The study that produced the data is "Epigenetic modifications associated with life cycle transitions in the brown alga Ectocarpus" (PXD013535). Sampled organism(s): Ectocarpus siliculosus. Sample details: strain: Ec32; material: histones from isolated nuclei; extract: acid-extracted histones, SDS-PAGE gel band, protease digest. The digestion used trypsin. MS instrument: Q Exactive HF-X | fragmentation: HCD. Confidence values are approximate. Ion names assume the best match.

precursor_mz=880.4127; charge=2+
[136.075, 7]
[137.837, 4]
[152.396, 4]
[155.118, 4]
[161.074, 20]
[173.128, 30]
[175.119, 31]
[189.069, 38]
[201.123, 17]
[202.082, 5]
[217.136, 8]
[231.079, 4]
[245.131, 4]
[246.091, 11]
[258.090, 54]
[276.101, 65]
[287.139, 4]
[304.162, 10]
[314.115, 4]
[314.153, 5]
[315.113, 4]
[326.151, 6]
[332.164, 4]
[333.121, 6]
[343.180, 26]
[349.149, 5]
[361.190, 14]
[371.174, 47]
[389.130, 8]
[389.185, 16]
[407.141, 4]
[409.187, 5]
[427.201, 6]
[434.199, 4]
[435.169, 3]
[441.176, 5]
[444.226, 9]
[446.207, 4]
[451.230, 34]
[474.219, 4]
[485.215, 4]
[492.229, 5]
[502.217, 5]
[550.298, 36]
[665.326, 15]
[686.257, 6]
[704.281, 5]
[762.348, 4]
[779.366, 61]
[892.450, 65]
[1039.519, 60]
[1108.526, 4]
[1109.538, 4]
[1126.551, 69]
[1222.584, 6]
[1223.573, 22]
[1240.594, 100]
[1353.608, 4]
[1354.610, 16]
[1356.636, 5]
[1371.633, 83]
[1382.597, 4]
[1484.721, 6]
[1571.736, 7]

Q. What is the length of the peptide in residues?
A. Number of residues: 15.

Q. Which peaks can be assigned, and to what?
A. a2 = 161.074, internal-SI-CO = 173.128, y1 = 175.119, b2 = 189.069, internal-SI = 201.123, internal-NS = 202.082, internal-IM-CO = 217.136, internal-IM = 245.131, internal-MN = 246.091, b3-H2O = 258.090, b3 = 276.101, y2 = 304.162, internal-MSI-H2O = 314.153, internal-MNS-H2O = 315.113, internal-MSI = 332.164, internal-MNS = 333.121, internal-NSF = 349.149, a4 = 361.190, b4-H2O = 371.174, b4 = 389.185, y3-NH3 = 434.199, internal-SIMN = 446.207, y3 = 451.230, b5-H2O = 502.217, y4 = 550.298, y5 = 665.326, y6-NH3 = 762.348, y6 = 779.366, y7 = 892.450, y8 = 1039.519, y9 = 1126.551, y10-H2O = 1222.584, y10-NH3 = 1223.573, y10 = 1240.594, y11-NH3 = 1354.610, y11 = 1371.633, y12 = 1484.721, y13 = 1571.736

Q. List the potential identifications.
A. GMSIMNSFINDVFER, almost certain, 99%